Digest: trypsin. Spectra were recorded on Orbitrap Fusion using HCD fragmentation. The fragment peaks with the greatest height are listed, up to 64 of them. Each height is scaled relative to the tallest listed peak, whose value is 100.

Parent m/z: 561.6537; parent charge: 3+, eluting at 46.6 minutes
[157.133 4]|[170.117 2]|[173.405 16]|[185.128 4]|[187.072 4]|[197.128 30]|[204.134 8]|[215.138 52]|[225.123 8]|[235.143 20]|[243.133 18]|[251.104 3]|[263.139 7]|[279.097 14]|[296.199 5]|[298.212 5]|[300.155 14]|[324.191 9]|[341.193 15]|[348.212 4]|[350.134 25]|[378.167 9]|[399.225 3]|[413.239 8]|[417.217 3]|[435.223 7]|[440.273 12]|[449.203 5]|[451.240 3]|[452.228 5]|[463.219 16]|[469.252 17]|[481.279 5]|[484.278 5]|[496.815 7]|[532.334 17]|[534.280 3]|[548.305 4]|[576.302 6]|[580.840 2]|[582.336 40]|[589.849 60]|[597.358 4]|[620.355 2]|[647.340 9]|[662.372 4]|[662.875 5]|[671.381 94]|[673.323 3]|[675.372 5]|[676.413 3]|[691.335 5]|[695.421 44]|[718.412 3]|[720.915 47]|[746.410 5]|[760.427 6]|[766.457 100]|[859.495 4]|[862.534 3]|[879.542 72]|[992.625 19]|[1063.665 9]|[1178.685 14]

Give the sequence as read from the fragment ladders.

Precursor neutral mass is 1681.939 Da (m/z 561.6537, charge state 3+).

Start at 19.018 (water plus a proton) and follow the y series from the C-terminus:
y2 204.134: +185.116 = possibly G + K
y3 341.193: +137.059 = H
y4 469.252: +128.059 = Q
y5 582.336: +113.084 = L/I
y6 695.421: +113.085 = L/I
y7 766.457: +71.036 = A
y8 879.542: +113.085 = L/I
y9 992.625: +113.083 = L/I
y10 1063.665: +71.040 = A
y11 1178.685: +115.020 = D
From the last y ion up to MH+: 504.26 = an unassigned stretch

b ladder (N-terminus first), start = proton (1.007):
b2 243.133: +242.126 = possibly E + L/I, or K + N
b? 691.335: +448.202 = an unassigned stretch

Joining the ladders at b 243.133 and y 1178.685: 262.14 = possibly V + Y

From these steps alone: [242.126 Da][262.14 Da]DALLALLQH[185.116 Da]. L is written for L/I.

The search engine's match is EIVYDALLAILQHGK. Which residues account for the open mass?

Gap 242.126 -> EI (242.127)
Gap 262.14 -> VY (262.132)
Gap 185.116 -> GK (185.116)
The whole peptide comes to 1681.940 Da, against 1681.939 measured.

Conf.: 0.99
Explained peaks: {"y2": 204.13, "y3": 341.19, "y4": 469.25, "y5": 582.34, "y6": 695.42, "y6²⁺": 348.21, "y7": 766.46, "y8": 879.54, "y8²⁺": 440.27, "y9": 992.63, "y9²⁺": 496.82, "y10": 1063.67, "y10²⁺": 532.33, "y11": 1178.69, "y11²⁺": 589.85, "y12²⁺": 671.38, "y13²⁺": 720.92, "b2": 243.13, "b6": 691.34, "y4-H2O": 451.24, "y4-NH3": 452.23, "y11-H2O²⁺": 580.84, "y12-H2O²⁺": 662.37, "b2-H2O": 225.12, "b3-H2O": 324.19, "b6-H2O": 673.32, "a2": 215.14, "int AL-CO": 157.13, "int AL": 185.13, "int DA": 187.07, "int VY-CO": 235.14, "int YD-CO": 251.10, "int VY": 263.14, "int YD": 279.10, "int ALL": 298.21, "int DAL": 300.16, "int YDA": 350.13, "int VYD": 378.17, "int DALL": 413.24, "int VYDA": 449.20, "int YDAL": 463.22, "y12-H2O²⁺ 13C": 662.88}